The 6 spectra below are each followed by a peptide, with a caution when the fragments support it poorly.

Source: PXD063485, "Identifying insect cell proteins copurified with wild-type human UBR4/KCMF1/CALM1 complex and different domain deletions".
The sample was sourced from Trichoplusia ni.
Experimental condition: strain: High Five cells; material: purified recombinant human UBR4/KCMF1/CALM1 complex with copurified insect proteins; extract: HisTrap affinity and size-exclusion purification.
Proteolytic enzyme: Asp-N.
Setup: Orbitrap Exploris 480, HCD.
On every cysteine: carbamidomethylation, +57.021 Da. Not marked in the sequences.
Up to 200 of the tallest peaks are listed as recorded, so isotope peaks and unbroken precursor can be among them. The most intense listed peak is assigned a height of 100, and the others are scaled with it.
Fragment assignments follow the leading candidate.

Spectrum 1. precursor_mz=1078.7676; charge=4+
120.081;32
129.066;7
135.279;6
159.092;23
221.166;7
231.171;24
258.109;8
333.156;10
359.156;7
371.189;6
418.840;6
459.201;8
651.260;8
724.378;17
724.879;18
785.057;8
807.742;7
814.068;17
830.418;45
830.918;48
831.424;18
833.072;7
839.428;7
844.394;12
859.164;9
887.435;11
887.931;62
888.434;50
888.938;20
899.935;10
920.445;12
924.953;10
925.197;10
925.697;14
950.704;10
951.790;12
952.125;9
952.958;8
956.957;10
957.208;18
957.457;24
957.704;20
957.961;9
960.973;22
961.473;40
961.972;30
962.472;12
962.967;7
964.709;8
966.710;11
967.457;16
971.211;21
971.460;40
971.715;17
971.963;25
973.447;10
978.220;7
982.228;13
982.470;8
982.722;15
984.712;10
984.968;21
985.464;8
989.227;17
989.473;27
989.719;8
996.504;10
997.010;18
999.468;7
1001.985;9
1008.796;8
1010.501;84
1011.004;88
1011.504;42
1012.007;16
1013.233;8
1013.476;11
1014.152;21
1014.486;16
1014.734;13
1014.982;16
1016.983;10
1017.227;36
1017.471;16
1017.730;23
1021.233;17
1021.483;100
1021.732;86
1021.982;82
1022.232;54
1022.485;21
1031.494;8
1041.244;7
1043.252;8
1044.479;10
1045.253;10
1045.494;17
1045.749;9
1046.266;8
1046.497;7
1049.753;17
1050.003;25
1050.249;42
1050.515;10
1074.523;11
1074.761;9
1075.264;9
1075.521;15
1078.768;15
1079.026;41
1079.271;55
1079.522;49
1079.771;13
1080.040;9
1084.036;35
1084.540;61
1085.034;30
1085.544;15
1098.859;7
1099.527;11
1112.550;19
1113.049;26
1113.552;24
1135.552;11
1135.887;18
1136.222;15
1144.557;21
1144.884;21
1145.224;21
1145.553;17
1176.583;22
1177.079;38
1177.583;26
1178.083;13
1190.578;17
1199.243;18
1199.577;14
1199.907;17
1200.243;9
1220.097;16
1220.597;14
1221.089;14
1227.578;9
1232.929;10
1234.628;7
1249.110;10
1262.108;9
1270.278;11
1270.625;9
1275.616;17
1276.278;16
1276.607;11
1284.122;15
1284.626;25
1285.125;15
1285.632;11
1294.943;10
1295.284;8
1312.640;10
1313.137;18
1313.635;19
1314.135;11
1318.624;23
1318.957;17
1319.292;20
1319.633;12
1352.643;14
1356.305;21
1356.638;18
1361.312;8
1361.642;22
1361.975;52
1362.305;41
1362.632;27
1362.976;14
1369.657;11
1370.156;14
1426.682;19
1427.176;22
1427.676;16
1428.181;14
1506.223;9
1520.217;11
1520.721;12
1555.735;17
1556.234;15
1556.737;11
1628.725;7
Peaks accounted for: 231.171 [y_2 +LV]; 1031.494 [b_10]; 724.378 [b_13 2+ +IFR]; 830.418 [b_15 2+ +PD]; 887.435 [b_16 2+ +N]; 960.973 [b_17 2+ +F]; 1010.501 [b_18 2+ +V]; 1084.036 [b_19 2+ +F]; 1112.550 [b_20 2+ +G]; 1176.583 [b_21 2+ +Q]; 1220.097 [b_22 2+ +S]; 1284.122 [b_24 2+ +GA]; 1312.640 [b_25 2+ +G]; 1369.657 [b_26 2+ +N]; 1426.682 [b_27 2+ +N]; 1013.476 [b_28 3+ +W]; 1098.859 [b_31 3+ +AKG]; 1275.616 [b_35 3+]; 1361.312 [b_38 3+ +GAE]; 899.935 [y_17-H2O 2+]; 1318.624 [y_25-NH3 2+]; 1001.985 [b_18-NH3 2+]; 1074.523 [parent-NH3 4+]; 1078.768 [parent 4+]; 258.109 [internal-EGA]; 333.156 [internal-FGQ]; 359.156 [internal-TEGA]; 459.201 [internal-GHYT]; 120.081 [F immonium]; 159.092 [W immonium]; 724.879 [b_13 2+ isotope]; 830.918 [b_15 2+ isotope]; 831.424 [b_15 2+ 2nd isotope]; 961.473 [b_17 2+ isotope]; 961.972 [b_17 2+ 2nd isotope]; 962.472 [b_17 2+ 3rd isotope]; 1011.004 [b_18 2+ isotope]; 1011.504 [b_18 2+ 2nd isotope]; 1012.007 [b_18 2+ 3rd isotope]; 1079.026 [parent 4+ isotope]; 1079.271 [parent 4+ 2nd isotope]; 1079.522 [parent 4+ 3rd isotope]; 1084.540 [b_19 2+ isotope]; 1085.034 [b_19 2+ 2nd isotope]; 1085.544 [b_19 2+ 3rd isotope]; 1113.049 [b_20 2+ isotope]; 1113.552 [b_20 2+ 2nd isotope]; 1177.079 [b_21 2+ isotope]; 1177.583 [b_21 2+ 2nd isotope]; 1178.083 [b_21 2+ 3rd isotope]; 1220.597 [b_22 2+ isotope]; 1221.089 [b_22 2+ 2nd isotope]; 1284.626 [b_24 2+ isotope]; 1285.125 [b_24 2+ 2nd isotope]; 1285.632 [b_24 2+ 3rd isotope]; 1313.137 [b_25 2+ isotope]; 1313.635 [b_25 2+ 2nd isotope]; 1314.135 [b_25 2+ 3rd isotope]; 1361.642 [b_38 3+ isotope]; 1361.975 [b_38 3+ 2nd isotope]; 1362.305 [b_38 3+ 3rd isotope]; 1370.156 [b_26 2+ isotope]; 1427.176 [b_27 2+ isotope]; 1427.676 [b_27 2+ 2nd isotope]; 1428.181 [b_27 2+ 3rd isotope]
Possible sequences:
* DSVRSGPFGQIFRPDNFVFGQSGAGNNWAKGHYTEGAELV | 90%
Modified residues: none

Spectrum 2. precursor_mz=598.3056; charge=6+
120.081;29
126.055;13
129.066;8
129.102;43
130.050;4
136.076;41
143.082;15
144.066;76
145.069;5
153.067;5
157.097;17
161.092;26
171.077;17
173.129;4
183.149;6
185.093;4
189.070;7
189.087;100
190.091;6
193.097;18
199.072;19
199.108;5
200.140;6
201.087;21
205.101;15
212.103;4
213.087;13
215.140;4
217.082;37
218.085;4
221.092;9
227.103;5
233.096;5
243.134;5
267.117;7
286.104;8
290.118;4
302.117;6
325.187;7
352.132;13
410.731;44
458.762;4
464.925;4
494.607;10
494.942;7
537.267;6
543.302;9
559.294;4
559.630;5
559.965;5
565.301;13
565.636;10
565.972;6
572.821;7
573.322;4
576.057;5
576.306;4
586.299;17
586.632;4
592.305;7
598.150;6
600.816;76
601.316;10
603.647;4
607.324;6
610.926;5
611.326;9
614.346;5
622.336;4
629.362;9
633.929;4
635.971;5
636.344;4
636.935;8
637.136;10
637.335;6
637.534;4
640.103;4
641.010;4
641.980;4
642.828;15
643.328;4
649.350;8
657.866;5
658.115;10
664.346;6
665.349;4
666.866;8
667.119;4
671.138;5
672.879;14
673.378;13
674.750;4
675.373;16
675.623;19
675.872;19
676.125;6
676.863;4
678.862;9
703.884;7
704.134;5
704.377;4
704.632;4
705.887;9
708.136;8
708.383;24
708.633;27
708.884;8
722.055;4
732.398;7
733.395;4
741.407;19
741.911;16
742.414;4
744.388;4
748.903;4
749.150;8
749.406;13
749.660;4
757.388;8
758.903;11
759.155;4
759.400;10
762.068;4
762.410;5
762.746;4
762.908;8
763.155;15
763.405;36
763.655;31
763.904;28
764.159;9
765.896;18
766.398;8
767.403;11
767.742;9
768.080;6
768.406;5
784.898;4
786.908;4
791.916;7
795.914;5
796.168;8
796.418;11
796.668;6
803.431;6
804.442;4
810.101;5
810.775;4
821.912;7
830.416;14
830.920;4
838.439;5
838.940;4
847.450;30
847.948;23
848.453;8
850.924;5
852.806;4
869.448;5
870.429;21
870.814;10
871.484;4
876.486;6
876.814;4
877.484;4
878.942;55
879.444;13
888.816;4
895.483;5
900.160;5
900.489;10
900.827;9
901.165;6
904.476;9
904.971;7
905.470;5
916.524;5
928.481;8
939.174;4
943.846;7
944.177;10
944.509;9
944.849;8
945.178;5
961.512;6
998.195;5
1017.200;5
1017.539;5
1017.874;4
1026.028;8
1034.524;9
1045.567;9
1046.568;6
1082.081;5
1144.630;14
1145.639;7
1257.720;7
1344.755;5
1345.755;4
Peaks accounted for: 916.524 [y_8]; 458.762 [y_8 2+]; 1045.567 [y_9 +E]; 1144.630 [y_10 +V]; 572.821 [y_10 2+]; 1257.720 [y_11 +I]; 629.362 [y_11 2+]; 1344.755 [y_12 +S]; 672.879 [y_12 2+]; 741.407 [y_13 2+ +H]; 494.607 [y_13 3+]; 847.450 [y_15 2+ +PD]; 565.301 [y_15 3+]; 904.476 [y_16 2+ +N]; 641.010 [y_17 3+ +I]; 1082.081 [y_19 2+ +LE]; 767.403 [y_20 3+ +H]; 810.101 [y_21 3+ +K]; 852.806 [y_22 3+ +K]; 876.486 [y_23 3+ +A]; 900.160 [y_24 3+ +A]; 943.846 [y_25 3+ +M]; 998.195 [y_26 3+ +Y]; 1017.200 [y_27 3+ +G]; 217.082 [b_2 +DT]; 201.087 [y_2-H2O]; 732.398 [y_13-H2O 2+]; 838.439 [y_15-H2O 2+]; 199.072 [b_2-H2O]; 286.104 [b_3-H2O]; 189.087 [a_2]; 290.118 [internal-TMG]; 325.187 [internal-INP]; 352.132 [internal-MGY]; 136.076 [Y immonium]; 190.091 [a_2 isotope]; 218.085 [b_2 isotope]; 494.942 [y_13 3+ isotope]; 565.636 [y_15 3+ isotope]; 565.972 [y_15 3+ 2nd isotope]; 573.322 [y_10 2+ isotope]; 673.378 [y_12 2+ isotope]; 741.911 [y_13 2+ isotope]; 742.414 [y_13 2+ 2nd isotope]; 767.742 [y_20 3+ isotope]; 768.080 [y_20 3+ 2nd isotope]; 838.940 [y_15-H2O 2+ isotope]; 847.948 [y_15 2+ isotope]; 848.453 [y_15 2+ 2nd isotope]; 876.814 [y_23 3+ isotope]; 900.489 [y_24 3+ isotope]; 900.827 [y_24 3+ 2nd isotope]; 901.165 [y_24 3+ 3rd isotope]; 904.971 [y_16 2+ isotope]; 905.470 [y_16 2+ 2nd isotope]; 944.177 [y_25 3+ isotope]; 944.509 [y_25 3+ 2nd isotope]; 944.849 [y_25 3+ 3rd isotope]; 1017.539 [y_27 3+ isotope]; 1017.874 [y_27 3+ 2nd isotope]; 1046.568 [y_9 isotope]; 1145.639 [y_10 isotope]; 1345.755 [y_12 isotope]
Possible sequences:
* DTSTMGYMAAKKHLEINPDHSIVETLRQKAEA | 90%
Modified residues: none | Source protein: Heat shock protein 83 (LOC113496266, A0A7E5VSK5)

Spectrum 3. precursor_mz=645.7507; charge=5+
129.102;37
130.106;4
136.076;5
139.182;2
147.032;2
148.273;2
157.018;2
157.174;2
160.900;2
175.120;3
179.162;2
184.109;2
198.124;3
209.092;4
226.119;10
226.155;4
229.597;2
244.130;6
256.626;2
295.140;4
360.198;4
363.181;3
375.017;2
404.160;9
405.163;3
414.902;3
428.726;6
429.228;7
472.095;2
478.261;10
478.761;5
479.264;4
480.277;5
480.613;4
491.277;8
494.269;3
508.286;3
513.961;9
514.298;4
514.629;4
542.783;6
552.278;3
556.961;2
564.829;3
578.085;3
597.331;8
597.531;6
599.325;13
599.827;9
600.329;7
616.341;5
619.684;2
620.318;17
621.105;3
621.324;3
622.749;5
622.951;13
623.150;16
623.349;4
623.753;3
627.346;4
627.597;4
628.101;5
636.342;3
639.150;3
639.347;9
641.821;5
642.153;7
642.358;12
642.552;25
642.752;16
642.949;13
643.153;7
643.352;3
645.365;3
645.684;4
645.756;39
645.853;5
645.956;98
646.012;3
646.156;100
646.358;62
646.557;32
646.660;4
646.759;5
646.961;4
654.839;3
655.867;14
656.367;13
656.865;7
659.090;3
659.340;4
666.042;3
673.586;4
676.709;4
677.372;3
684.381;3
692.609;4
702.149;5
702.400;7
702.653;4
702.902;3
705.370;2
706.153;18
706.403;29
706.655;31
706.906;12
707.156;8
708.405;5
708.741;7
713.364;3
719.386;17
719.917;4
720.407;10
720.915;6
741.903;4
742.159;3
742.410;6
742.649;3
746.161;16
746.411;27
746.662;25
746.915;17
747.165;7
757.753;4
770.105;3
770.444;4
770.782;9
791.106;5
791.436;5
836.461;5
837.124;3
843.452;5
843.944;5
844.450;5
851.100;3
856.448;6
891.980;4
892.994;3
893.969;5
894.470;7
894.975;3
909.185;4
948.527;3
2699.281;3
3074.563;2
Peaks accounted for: 175.120 [y_1 +R]; 363.181 [y_3 +GM]; 491.277 [y_4 +K]; 620.318 [y_5 +E]; 719.386 [y_6 +V]; 360.198 [y_6 2+]; 856.448 [y_7 +H]; 428.726 [y_7 2+]; 478.261 [y_8 2+ +V]; 542.783 [y_9 2+ +E]; 599.325 [y_10 2+ +L]; 655.867 [y_11 2+ +I]; 719.917 [y_12 2+ +K]; 480.277 [y_12 3+]; 770.444 [y_13 2+ +T]; 513.961 [y_13 3+]; 891.980 [y_15 2+ +NE]; 948.527 [y_16 2+ +L]; 708.405 [y_18 3+ +KV]; 770.105 [y_20 3+ +GK]; 622.749 [y_26 5+]; 244.130 [b_2 +DK]; 404.160 [b_3 +C]; 843.452 [b_14 2+]; 893.969 [b_15 2+ +T]; 676.709 [b_17 3+ +KI]; 226.119 [b_2-H2O]; 642.153 [parent-H2O 5+]; 645.756 [parent 5+]; 479.264 [internal-LEVH]; 494.269 [internal-HVEK]; 405.163 [b_3 isotope]; 478.761 [y_8 2+ isotope]; 480.613 [y_12 3+ isotope]; 514.298 [y_13 3+ isotope]; 514.629 [y_13 3+ 2nd isotope]; 599.827 [y_10 2+ isotope]; 600.329 [y_10 2+ 2nd isotope]; 621.324 [y_5 isotope]; 622.951 [y_26 5+ isotope]; 623.150 [y_26 5+ 2nd isotope]; 623.349 [y_26 5+ 3rd isotope]; 642.358 [parent-H2O 5+ isotope]; 645.956 [parent 5+ isotope]; 646.156 [parent 5+ 2nd isotope]; 646.358 [parent 5+ 3rd isotope]; 656.367 [y_11 2+ isotope]; 656.865 [y_11 2+ 2nd isotope]; 708.741 [y_18 3+ isotope]; 894.470 [b_15 2+ isotope]; 894.975 [b_15 2+ 2nd isotope]
Possible sequences:
* DKCPKCKGKKVLNETKILEVHVEKGMR | 99%
Modified residues: only the fixed ones | Source protein: DnaJ homolog subfamily A member 2-like (LOC113501015, A0A7E5WAV9)

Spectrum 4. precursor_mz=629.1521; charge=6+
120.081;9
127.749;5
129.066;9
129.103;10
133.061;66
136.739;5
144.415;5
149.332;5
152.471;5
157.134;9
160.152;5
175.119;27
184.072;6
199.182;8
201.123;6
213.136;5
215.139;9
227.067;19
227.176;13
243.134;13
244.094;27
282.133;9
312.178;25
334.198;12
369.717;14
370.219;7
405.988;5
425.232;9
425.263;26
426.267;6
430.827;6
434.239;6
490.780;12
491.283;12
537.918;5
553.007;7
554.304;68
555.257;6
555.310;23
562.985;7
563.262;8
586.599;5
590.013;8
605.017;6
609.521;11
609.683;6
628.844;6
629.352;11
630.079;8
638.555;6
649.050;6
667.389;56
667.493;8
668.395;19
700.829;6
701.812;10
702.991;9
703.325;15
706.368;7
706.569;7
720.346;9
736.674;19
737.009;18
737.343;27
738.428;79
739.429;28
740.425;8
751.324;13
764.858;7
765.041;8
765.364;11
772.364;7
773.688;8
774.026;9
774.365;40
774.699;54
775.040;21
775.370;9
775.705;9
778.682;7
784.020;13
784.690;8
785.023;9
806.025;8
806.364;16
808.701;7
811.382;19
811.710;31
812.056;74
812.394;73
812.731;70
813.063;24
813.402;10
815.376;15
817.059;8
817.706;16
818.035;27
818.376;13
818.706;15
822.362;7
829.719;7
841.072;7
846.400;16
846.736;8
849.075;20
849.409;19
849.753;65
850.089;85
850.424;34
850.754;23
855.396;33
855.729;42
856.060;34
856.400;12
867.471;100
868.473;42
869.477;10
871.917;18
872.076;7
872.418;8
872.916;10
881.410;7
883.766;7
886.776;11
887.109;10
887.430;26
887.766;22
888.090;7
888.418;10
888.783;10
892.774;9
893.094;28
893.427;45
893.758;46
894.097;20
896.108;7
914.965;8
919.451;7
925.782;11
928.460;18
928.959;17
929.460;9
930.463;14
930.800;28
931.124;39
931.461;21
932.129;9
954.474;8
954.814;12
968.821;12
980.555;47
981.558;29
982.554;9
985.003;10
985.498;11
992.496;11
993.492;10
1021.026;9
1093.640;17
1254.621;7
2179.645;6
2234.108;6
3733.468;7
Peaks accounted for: 175.119 [y_1 +R]; 312.178 [y_2 +H]; 425.263 [y_3 +L]; 213.136 [y_3 2+]; 554.304 [y_4 +E]; 667.389 [y_5 +L]; 334.198 [y_5 2+]; 738.428 [y_6 +A]; 369.717 [y_6 2+]; 867.471 [y_7 +E]; 434.239 [y_7 2+]; 980.555 [y_8 +L]; 490.780 [y_8 2+]; 1093.640 [y_9 +L]; 244.094 [b_2 +DQ]; 563.262 [b_4 +YR]; 282.133 [b_4 2+]; 751.324 [b_6 +MG]; 822.362 [b_7 +A]; 774.365 [b_16 2+]; 784.020 [b_22 3+]; 817.706 [b_23 3+ +T]; 855.396 [b_24 3+ +L]; 893.094 [b_25 3+ +L]; 425.232 [y_7-H2O 2+]; 227.067 [b_2-NH3]; 765.364 [b_16-H2O 2+]; 129.066 [internal-GA]; 199.182 [internal-LL-CO]; 215.139 [internal-TL]; 227.176 [internal-LL]; 243.134 [internal-LE]; 370.219 [y_6 2+ isotope]; 426.267 [y_3 isotope]; 491.283 [y_8 2+ isotope]; 555.310 [y_4 isotope]; 668.395 [y_5 isotope]; 739.429 [y_6 isotope]; 740.425 [y_6 2nd isotope]; 818.035 [b_23 3+ isotope]; 818.376 [b_23 3+ 2nd isotope]; 818.706 [b_23 3+ 3rd isotope]; 855.729 [b_24 3+ isotope]; 856.060 [b_24 3+ 2nd isotope]; 856.400 [b_24 3+ 3rd isotope]; 868.473 [y_7 isotope]; 869.477 [y_7 2nd isotope]; 893.427 [b_25 3+ isotope]; 893.758 [b_25 3+ 2nd isotope]; 894.097 [b_25 3+ 3rd isotope]; 981.558 [y_8 isotope]; 982.554 [y_8 2nd isotope]
Possible sequences:
* DQYRMGAGGGGGARGREWTEQETLLLLEALELHR | 99%
Modified residues: none | Source protein: SWI/SNF complex subunit SMARCC2 (LOC113499562, A0A7E5W5W6)

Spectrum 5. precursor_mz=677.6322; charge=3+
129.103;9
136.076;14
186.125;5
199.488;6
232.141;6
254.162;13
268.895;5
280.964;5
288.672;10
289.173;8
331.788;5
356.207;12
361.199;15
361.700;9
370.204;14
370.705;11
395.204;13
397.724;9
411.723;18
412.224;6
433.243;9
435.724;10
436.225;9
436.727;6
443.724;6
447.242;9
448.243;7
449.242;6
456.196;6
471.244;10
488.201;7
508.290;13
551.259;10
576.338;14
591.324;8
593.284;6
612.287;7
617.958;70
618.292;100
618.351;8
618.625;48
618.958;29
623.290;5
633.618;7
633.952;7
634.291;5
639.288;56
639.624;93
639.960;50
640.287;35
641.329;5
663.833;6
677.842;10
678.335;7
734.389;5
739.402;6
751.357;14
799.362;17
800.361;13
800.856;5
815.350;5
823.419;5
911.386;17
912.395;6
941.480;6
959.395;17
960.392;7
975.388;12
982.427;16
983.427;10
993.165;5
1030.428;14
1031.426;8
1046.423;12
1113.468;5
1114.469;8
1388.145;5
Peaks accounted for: 232.141 [y_2 +RG]; 395.204 [y_3 +Y]; 508.290 [y_4 +L]; 799.362 [y_6 +CM]; 959.395 [y_7 +C]; 1030.428 [y_8 +A]; 639.288 [y_15 3+]; 1113.468 [y_9-CH4SO]; 136.076 [Y immonium]; 639.624 [y_15 3+ isotope]; 639.960 [y_15 3+ 2nd isotope]; 800.361 [y_6 isotope]; 960.392 [y_7 isotope]; 1031.426 [y_8 isotope]
Possible sequences:
* DPRHGKYM[Oxidation]ACCMLYRG | 55%
* DPRHGKYMACCM[Oxidation]LYRG | 35%
The fragments leave the site open.

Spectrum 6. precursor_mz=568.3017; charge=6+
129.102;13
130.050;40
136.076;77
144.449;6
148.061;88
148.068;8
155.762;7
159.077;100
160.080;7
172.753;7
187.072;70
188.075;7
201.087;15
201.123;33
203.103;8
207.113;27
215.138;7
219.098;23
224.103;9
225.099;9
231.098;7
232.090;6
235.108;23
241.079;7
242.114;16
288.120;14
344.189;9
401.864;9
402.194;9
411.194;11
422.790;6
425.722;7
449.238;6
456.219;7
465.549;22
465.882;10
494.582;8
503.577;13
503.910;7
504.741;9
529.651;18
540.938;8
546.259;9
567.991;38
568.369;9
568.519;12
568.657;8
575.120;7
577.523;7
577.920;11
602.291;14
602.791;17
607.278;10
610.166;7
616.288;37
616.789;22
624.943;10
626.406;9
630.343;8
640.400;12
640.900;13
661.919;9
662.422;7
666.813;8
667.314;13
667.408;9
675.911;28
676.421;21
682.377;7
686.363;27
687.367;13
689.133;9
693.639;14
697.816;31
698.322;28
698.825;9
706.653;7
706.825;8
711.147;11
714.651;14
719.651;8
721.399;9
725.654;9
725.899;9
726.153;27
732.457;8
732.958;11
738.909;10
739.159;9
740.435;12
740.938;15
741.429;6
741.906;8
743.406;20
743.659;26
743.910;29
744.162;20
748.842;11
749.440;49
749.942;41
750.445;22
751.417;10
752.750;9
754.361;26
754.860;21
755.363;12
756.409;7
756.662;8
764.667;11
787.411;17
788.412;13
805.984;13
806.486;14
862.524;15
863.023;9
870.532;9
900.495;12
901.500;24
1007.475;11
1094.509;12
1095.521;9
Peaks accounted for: 148.061 [y_1 +E]; 219.098 [y_2 +A]; 749.440 [y_14 2+]; 805.984 [y_15 2+ +L]; 862.524 [y_16 2+ +L]; 187.072 [b_2 +DA]; 288.120 [b_3 +T]; 130.050 [y_1-H2O]; 201.087 [y_2-H2O]; 740.435 [y_14-H2O 2+]; 159.077 [a_2]; 136.076 [Y immonium]; 160.080 [a_2 isotope]; 188.075 [b_2 isotope]; 740.938 [y_14-H2O 2+ isotope]; 749.942 [y_14 2+ isotope]; 750.445 [y_14 2+ 2nd isotope]; 806.486 [y_15 2+ isotope]; 863.023 [y_16 2+ isotope]
Possible sequences:
* DATPFRQWYESHYLLPLGRKKGAKLTEAE | 90%
Modified residues: none